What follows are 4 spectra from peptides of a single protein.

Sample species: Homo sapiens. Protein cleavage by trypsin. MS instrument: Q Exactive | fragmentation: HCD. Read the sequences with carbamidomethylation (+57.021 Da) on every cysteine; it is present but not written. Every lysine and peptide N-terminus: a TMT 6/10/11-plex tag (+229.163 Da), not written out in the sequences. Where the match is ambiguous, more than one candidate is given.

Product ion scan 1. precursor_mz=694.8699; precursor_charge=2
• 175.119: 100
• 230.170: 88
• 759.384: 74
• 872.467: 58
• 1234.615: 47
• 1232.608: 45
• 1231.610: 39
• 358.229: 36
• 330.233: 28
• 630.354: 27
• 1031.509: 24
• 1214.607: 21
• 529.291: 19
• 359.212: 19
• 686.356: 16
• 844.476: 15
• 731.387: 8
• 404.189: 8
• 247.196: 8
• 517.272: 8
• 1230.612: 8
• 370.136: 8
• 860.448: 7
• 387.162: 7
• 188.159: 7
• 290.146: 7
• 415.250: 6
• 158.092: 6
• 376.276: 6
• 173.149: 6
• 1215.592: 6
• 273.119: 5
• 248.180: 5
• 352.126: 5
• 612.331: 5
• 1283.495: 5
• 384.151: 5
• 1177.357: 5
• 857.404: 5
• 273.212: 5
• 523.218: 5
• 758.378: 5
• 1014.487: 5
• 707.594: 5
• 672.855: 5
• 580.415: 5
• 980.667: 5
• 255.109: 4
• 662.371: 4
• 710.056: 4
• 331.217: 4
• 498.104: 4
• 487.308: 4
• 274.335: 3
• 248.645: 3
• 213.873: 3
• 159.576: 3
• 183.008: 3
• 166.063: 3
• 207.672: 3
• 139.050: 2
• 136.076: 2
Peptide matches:
1. QGNTELINDR, high
Annotation:
y1-NH3 158.092
y1 175.119
tag ion 230.170
y2-NH3 273.119
y2 290.146
a1 330.233
b1 358.229
y3-NH3 387.162
y3 404.189
b2 415.250
y4 517.272
b3 529.291
b4-H2O 612.331
y5 630.354
precursor-NH3²⁺ 686.356
a5 731.387
b5 759.384
a6 844.476
y7 860.448
b6 872.467
y9-NH3 1014.487
y9 1031.509

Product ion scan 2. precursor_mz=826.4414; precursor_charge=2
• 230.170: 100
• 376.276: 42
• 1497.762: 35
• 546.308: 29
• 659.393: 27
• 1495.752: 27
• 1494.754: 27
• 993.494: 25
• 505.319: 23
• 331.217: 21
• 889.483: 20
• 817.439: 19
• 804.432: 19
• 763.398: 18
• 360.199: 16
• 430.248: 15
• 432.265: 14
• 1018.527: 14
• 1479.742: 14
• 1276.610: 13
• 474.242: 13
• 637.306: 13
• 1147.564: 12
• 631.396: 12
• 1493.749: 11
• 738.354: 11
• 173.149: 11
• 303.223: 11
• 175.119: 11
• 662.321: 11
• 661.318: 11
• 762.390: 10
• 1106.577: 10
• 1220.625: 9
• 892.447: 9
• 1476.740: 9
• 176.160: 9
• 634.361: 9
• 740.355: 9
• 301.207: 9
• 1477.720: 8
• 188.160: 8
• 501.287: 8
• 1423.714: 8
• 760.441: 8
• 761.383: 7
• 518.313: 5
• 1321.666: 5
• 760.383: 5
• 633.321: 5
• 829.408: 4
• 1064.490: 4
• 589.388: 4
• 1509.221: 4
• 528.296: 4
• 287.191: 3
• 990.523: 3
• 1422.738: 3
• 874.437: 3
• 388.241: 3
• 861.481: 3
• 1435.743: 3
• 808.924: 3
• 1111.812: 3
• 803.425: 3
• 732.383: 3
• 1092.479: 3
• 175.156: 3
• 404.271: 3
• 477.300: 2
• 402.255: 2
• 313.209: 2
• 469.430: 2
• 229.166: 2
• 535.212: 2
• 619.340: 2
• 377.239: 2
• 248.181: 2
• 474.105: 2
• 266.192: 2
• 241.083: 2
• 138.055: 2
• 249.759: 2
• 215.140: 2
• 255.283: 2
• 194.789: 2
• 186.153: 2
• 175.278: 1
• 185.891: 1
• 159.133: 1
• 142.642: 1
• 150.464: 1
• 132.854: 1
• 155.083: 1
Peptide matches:
1. TTNLTEEEEK, high
Annotation:
tag ion 230.170
a1 303.223
b1 331.217
y1 376.276
a2 404.271
b2 432.265
y2 505.319
a3 518.313
b3-H2O 528.296
b3 546.308
a4 631.396
y3 634.361
b4 659.393
b5 760.441
y4 763.398
precursor-H2O²⁺ 817.439
y5-H2O 874.437
b6 889.483
y5 892.447
y6 993.494
b7 1018.527
y7 1106.577
b8 1147.564
y8 1220.625
b9 1276.610
y9 1321.666

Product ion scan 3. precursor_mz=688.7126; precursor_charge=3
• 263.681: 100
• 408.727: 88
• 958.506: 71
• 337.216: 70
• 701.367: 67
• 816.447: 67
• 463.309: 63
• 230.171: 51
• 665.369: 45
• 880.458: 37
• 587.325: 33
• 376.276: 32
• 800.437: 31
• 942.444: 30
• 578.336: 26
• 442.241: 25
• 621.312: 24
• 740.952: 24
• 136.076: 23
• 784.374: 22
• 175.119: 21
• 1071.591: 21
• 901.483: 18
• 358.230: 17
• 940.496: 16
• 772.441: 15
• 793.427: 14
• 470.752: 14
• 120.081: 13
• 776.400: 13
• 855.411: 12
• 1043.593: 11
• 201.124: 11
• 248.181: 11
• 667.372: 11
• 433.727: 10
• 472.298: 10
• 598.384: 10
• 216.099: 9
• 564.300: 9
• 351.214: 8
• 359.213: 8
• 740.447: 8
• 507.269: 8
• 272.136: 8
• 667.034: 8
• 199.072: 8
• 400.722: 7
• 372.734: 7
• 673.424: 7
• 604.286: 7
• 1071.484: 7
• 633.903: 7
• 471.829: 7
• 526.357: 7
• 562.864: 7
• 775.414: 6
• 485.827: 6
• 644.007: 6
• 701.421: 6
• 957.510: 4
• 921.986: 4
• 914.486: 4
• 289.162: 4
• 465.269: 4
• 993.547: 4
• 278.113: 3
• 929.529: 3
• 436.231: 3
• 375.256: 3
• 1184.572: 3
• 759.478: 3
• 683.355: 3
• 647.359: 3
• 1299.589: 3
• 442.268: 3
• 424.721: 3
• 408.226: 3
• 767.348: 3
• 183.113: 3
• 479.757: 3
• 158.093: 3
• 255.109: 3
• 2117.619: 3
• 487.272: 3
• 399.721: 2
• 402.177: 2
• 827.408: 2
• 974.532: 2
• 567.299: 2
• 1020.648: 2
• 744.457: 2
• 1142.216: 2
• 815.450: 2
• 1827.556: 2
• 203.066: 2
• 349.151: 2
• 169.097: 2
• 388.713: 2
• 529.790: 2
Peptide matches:
1. ELDNVTGLLSQSDSK, high
Annotation:
tag ion 230.171
b1 359.213
y1 376.276
LLSQ internal 442.268
y2 463.309
b2 472.298
y3 578.336
b3 587.325
y4-H2O 647.359
y4 665.369
b4-H2O 683.355
b4 701.367
a5 772.441
y5-H2O 775.414
y5-NH3 776.400
y5 793.427
b5 800.437
y6 880.458
b6 901.483
b7-H2O 940.496
b7 958.506
y7 993.547
a8 1043.593
b8 1071.591

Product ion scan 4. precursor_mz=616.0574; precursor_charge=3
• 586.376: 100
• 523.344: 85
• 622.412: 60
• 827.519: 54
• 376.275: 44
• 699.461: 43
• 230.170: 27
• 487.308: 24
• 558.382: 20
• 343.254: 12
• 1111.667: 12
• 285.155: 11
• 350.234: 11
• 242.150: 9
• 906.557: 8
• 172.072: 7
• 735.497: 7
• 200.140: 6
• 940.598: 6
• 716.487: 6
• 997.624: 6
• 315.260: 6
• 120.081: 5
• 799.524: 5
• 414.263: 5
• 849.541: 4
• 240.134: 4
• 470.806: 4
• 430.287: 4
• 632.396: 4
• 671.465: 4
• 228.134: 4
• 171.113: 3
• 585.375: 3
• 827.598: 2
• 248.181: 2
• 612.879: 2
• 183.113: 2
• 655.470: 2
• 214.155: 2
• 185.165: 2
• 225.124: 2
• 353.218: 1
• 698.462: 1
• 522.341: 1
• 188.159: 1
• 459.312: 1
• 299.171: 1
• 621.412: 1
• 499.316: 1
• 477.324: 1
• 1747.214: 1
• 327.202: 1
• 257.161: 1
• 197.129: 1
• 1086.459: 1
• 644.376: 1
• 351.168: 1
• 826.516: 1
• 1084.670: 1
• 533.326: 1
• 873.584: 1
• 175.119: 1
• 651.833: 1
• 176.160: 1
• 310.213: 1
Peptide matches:
1. ISGVLQLGNIVFK, high
Annotation:
F immonium 120.081
LG internal 171.113
GN internal 172.072
NI-CO internal 200.140
LQ-CO internal 214.155
NI internal 228.134
tag ion 230.170
LQ internal 242.150
LGN internal 285.155
QLG internal 299.171
a1 315.260
NIV internal 327.202
b1 343.254
y1 376.275
b2 430.287
a3 459.312
b3 487.308
y2 523.344
a4 558.382
b4 586.376
y3 622.412
a5 671.465
b5 699.461
y4 735.497
a6 799.524
b6 827.519
y5 849.541
y6 906.557
b7 940.598
b8 997.624
b9 1111.667

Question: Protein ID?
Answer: Myosin-9 (MYH9, P35579).